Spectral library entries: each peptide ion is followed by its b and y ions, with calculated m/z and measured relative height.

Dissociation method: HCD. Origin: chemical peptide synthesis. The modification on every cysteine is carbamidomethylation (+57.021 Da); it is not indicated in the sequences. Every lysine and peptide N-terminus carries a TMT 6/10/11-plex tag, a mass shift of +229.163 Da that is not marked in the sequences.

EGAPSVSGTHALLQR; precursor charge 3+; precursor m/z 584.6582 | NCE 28
175.119: 2 y1;
369.224: 3 y6++;
416.262: 1 y3;
448.259: 1 y8++;
487.271: 2 b3;
491.775: 2 y9++;
529.346: 2 y4;
576.796: 2 b10++;
584.324: 100 b4;
584.825: 28 y11++;
600.383: 4 y5;
612.315: 3 b11++;
668.857: 1 b12++;
671.356: 3 b5;
737.442: 2 y6;
770.425: 1 b6;
982.543: 2 y9

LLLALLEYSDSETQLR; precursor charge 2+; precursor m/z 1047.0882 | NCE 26
175.119: 43 y1;
343.254: 86 b1;
456.338: 86 b2;
517.309: 14 y4;
569.422: 86 b3;
640.460: 100 b4;
733.384: 100 y6;
753.544: 100 b5;
866.628: 71 b6;
935.443: 29 y8;
995.670: 57 b7;
1098.506: 57 y9;
1158.734: 29 b8;
1227.549: 86 y10;
1340.633: 86 y11;
1360.792: 57 b10;
1453.717: 57 y12;
1524.754: 71 y13;
1637.838: 43 y14;
1750.922: 43 y15

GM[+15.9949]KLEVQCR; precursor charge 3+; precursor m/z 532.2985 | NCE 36
175.119: 100 y1;
287.192: 13 b1;
335.150: 17 y2;
396.246: 17 b3++;
452.788: 17 b4++;
463.208: 17 y3;
517.309: 78 b5++;
562.277: 74 y4;
566.844: 43 b6++;
581.334: 74 y7++;
630.873: 39 b7++;
654.852: 4 y8++;
691.319: 26 y5;
710.888: 17 b8++;
804.403: 30 y6

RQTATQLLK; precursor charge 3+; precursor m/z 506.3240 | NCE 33
193.639: 3 b1++;
245.184: 4 y2++;
257.669: 5 b2++;
301.726: 2 y3++;
308.192: 5 b3++;
343.711: 8 b4++;
376.276: 76 y1;
386.271: 3 b1;
394.235: 16 b5++;
458.264: 76 b6++;
489.360: 100 y2;
514.806: 61 b7++;
571.348: 21 b8++;
602.444: 50 y3;
686.415: 5 b4;
730.502: 14 y4;
787.462: 7 b5;
831.550: 8 y5;
902.587: 2 y6;
915.521: 10 b6;
1028.605: 3 b7;
1141.689: 3 b8

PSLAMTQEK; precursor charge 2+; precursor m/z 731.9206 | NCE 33
376.276: 100 y1;
414.255: 20 b2;
527.339: 40 b3;
598.376: 40 b4;
729.417: 40 b5;
734.425: 40 y4;
865.465: 40 y5;
936.502: 40 y6

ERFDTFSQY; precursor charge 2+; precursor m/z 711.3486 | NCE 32
182.081: 13 y1;
310.140: 6 y2;
359.213: 5 b1;
389.208: 100 b4++;
397.172: 3 y3;
439.732: 15 b5++;
513.266: 18 b6++;
515.314: 5 b2;
556.782: 38 b7++;
620.812: 66 b8++;
662.382: 2 b3;
777.409: 27 b4;
878.457: 9 b5;
1025.525: 14 b6;
1063.484: 5 y8;
1112.557: 18 b7;
1240.616: 5 b8

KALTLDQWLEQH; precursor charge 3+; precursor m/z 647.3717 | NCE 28
156.077: 100 y1;
284.135: 15 y2;
294.218: 3 b1++;
329.736: 4 b2++;
386.278: 11 b3++;
413.178: 10 y3;
436.802: 7 b4++;
493.344: 6 b5++;
526.262: 4 y4;
550.858: 39 b6++;
614.887: 50 b7++;
707.927: 32 b8++;
712.341: 1 y5;
764.469: 20 b9++;
828.990: 30 b10++;
840.400: 2 y6;
893.019: 18 b11++;
1100.708: 1 b6;
1228.767: 2 b7

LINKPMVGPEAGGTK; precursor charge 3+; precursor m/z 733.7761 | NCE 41
343.254: 100 b1;
376.276: 49 y1;
444.753: 3 y7++;
456.338: 46 b2;
464.323: 70 b4++;
477.323: 20 y2;
512.850: 13 b5++;
534.345: 28 y3;
570.381: 42 b3;
578.370: 67 b6++;
591.366: 65 y4;
627.904: 19 b7++;
636.845: 1 y11++;
656.415: 22 b8++;
662.403: 57 y5;
704.941: 1 b9++;
791.446: 14 y6;
804.981: 3 b11++;
815.474: 5 y12++;
833.492: 3 b12++;
862.003: 2 b13++;
872.495: 5 y13++;
888.499: 34 y7;
929.037: 3 y14++;
945.520: 60 y8;
1024.692: 2 b5;
1044.589: 15 y9;
1155.732: 8 b6;
1175.629: 5 y10;
1254.801: 4 b7;
1272.682: 26 y11;
1311.822: 2 b8

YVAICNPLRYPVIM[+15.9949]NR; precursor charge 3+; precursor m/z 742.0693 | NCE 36
175.119: 72 y1;
289.162: 22 y2;
393.234: 65 b1;
436.197: 4 y3;
492.302: 44 b2;
549.281: 4 y4;
563.339: 89 b3;
637.856: 4 y10++;
658.871: 63 b9++;
676.423: 78 b4;
694.877: 2 y11++;
740.403: 37 b10++;
745.403: 30 y6;
788.929: 20 b11++;
836.454: 39 b5;
838.463: 100 b12++;
866.953: 9 y14++;
895.005: 44 b13++;
908.466: 17 y7;
916.487: 13 y15++;
950.497: 70 b6;
968.523: 11 b14++;
1025.544: 11 b15++;
1047.549: 11 b7;
1160.634: 11 b8;
1177.651: 6 y9;
1479.798: 4 b10

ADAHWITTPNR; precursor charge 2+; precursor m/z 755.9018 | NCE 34
175.119: 27 y1;
301.207: 18 b1;
386.215: 27 y3;
405.708: 18 b5++;
416.234: 100 b2;
462.250: 9 b6++;
487.262: 36 y4;
588.310: 18 y5;
624.330: 64 b4;
701.394: 27 y6;
810.410: 36 b5;
887.473: 36 y7;
923.494: 27 b6;
1024.532: 27 y8;
1095.569: 55 y9;
1125.589: 9 b8;
1210.596: 18 y10

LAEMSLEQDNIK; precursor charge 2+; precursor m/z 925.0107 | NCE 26
343.254: 67 b1;
376.276: 67 y1;
543.334: 33 b3;
603.403: 100 y3;
674.374: 33 b4;
846.488: 33 y5;
975.531: 33 y6;
1003.533: 33 b7;
1175.647: 33 y8;
1246.619: 67 b9;
1306.687: 33 y9